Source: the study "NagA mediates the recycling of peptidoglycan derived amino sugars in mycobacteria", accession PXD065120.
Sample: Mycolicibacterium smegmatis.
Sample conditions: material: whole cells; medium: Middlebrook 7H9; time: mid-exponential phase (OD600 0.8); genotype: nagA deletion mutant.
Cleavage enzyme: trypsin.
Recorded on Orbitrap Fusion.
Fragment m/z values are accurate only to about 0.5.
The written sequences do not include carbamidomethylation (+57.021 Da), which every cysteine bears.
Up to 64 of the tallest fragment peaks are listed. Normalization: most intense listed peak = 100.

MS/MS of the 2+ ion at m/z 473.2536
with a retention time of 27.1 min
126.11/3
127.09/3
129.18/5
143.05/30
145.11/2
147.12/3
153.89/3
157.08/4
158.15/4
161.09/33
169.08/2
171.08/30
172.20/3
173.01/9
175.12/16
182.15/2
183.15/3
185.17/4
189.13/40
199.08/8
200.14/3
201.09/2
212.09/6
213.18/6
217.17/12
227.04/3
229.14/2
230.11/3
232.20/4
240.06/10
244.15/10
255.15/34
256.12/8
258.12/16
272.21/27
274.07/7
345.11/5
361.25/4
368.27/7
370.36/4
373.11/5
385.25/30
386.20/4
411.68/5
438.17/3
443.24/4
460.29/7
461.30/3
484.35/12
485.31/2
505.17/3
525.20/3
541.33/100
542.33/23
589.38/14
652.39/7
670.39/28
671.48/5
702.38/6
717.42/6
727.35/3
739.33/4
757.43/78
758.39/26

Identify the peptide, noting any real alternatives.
{"STSEGVLPR": "very strong"}

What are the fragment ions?
541.33  y5
757.43  y7
189.13  b2
255.15  y2-NH3
161.09  a2
385.25  y3
171.08  b2-H2O
670.39  y6
272.21  y2
758.39  y7 13C
542.33  y5 13C
258.12  b3-H2O
175.12  y1
484.35  y4
368.27  y3-NH3
652.39  y6-H2O
671.48  y6 13C
739.33  y7-H2O
386.20  y3 13C
157.08  y1-H2O
485.31  y4 13C

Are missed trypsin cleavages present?
Missed cleavages: none.